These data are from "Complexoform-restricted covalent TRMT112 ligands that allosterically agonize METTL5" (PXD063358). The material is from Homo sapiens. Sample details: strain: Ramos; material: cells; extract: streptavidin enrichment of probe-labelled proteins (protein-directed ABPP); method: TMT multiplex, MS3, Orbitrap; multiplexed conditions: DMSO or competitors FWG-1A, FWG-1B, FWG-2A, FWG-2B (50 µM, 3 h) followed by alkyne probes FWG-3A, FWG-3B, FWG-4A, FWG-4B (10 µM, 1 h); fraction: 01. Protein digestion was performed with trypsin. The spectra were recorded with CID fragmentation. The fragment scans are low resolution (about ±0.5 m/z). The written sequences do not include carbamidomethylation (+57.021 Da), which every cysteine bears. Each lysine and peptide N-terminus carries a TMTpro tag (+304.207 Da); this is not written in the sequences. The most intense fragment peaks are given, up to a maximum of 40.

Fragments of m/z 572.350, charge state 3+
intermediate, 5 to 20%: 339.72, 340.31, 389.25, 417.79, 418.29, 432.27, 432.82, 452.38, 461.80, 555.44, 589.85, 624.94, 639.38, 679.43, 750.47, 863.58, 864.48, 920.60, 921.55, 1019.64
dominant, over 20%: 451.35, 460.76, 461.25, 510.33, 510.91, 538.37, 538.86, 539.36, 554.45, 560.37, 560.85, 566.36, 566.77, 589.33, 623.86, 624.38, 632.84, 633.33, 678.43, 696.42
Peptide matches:
#1 NFALLGVGTSK - 99%
PTMs: only the fixed ones | Molecular formula: C66[13C]14H133N15[15N]4O21 | Theoretical neutral mass: 1714.0275 Da | Backbone bonds with an ion: 8 of 10 | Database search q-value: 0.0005 | Organism: Homo sapiens | Neutral mass: 1714.028 Da | Residues the ladder does not order: N1-F2, A3-L4
Interpreted peaks: 451.35 -> y1, 639.38 -> y3, 696.42 -> y4, 566.36 -> b2, 750.47 -> b4, 863.58 -> b5, 432.27 -> b5^2+, 920.60 -> b6, 460.76 -> b6^2+, 1019.64 -> b7, 510.33 -> b7^2+, 538.86 -> b8^2+, 589.33 -> b9^2+, 633.33 -> b10^2+, 389.25 -> y5-H2O^2+, 417.79 -> y6-H2O^2+, 623.86 -> b10-H2O^2+, 538.37 -> y2 or a2, 566.77 -> precursor-H2O^3+, 452.38 -> y1 13C, 864.48 -> b5 13C, 921.55 -> b6 13C